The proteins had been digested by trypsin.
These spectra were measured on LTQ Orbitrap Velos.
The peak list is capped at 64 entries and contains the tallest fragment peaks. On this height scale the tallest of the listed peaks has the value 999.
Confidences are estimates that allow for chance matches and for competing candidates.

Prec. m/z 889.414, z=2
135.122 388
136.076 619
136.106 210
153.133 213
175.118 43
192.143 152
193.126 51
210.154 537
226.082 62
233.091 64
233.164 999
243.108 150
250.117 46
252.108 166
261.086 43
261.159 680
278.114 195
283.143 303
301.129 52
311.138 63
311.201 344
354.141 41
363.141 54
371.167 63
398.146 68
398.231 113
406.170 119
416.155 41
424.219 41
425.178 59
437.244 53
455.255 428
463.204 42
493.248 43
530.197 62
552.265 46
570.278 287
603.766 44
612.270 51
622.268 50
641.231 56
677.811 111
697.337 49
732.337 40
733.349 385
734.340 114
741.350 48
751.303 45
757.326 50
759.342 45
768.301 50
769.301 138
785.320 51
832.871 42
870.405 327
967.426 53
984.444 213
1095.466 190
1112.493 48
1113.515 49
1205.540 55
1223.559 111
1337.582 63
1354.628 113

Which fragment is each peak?
y1-H2O	135.122
imm Y	136.076
y1-NH3	136.106
y1	153.133
y2-H2O	192.143
y2-NH3	193.126
y2	210.154
a2	233.164
int NQ	243.108
int YN-CO	250.117
int NH	252.108
b2	261.159
int YN	278.114
int FY-CO	283.143
int HY	301.129
int FY	311.138
y3	311.201
int NQQ	371.167
y4	398.231
int YNQ	406.170
int HYD	416.155
b3	424.219
int FYN	425.178
y5-H2O	437.244
y5	455.255
int NHYD	530.197
y6-H2O	552.265
y6	570.278
y11-NH3^2	612.270
y12^2	677.811
y7	733.349
y13^2	759.342
y14^2	832.871
y8	870.405
y9-NH3	967.426
y9	984.444
y10-NH3	1095.466
y10	1112.493
y11-NH3	1223.559
y12-NH3	1337.582
y12	1354.628

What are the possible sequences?
IFYNQQNHYDGSTGK[Label:13C(6)] (confidence 0.99)

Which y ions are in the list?
y1, y2, y3, y4, y5, y6, y7, y8, y9, y10, y12, y13 and y14.

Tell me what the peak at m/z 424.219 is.
The ion observed at m/z 424.219 is b3. It represents the first 3 residues (IFY), charge 1+.